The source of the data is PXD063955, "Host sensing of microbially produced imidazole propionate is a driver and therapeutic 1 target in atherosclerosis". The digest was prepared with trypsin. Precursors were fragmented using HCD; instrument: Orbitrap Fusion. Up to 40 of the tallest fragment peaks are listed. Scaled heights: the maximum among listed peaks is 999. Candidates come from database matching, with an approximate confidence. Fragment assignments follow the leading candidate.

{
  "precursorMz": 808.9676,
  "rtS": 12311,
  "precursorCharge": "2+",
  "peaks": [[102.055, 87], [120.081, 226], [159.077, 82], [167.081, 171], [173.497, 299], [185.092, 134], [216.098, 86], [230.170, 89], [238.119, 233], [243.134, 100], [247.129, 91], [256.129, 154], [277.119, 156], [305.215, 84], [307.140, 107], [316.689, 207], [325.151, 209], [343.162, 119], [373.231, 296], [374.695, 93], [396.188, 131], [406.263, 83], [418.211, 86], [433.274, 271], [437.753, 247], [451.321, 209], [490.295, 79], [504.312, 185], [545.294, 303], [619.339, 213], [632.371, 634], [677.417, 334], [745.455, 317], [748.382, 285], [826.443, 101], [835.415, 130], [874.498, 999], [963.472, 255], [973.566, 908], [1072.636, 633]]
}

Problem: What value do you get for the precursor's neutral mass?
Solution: Subtract 1.00728 from the m/z and multiply the result by 2: 1615.921 Da.

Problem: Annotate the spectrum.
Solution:
- y6+, 545.294
- b1+ +(tmtpro)-Q, 433.274
- b2+ +A, 504.312
- b3+ +Q, 632.371
- b4+ +I, 745.455
- b5+ +E, 874.498
- b6+ +V, 973.566
- b7+ +V, 1072.636
- internal-SA, 159.077
- internal-PS-H2O, 167.081
- internal-PS, 185.092
- internal-PSA-H2O, 238.119
- internal-IE, 243.134
- internal-PSA, 256.129
- internal-PSAS, 343.162
- imm(E), 102.055
- intact tag, 305.215

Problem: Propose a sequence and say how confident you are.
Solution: (tmtpro)-QAQIEVVPSASAL 90%

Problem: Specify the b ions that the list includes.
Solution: b1, b2, b3, b4, b5, b6 and b7.

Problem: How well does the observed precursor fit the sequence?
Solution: Calculated m/z 808.9626 implies an error of +6.2 ppm.

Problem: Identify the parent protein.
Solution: Large ribosomal subunit protein uL11 (Rpl12, P35979), residues 68 to 80.

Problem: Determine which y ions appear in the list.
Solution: y6.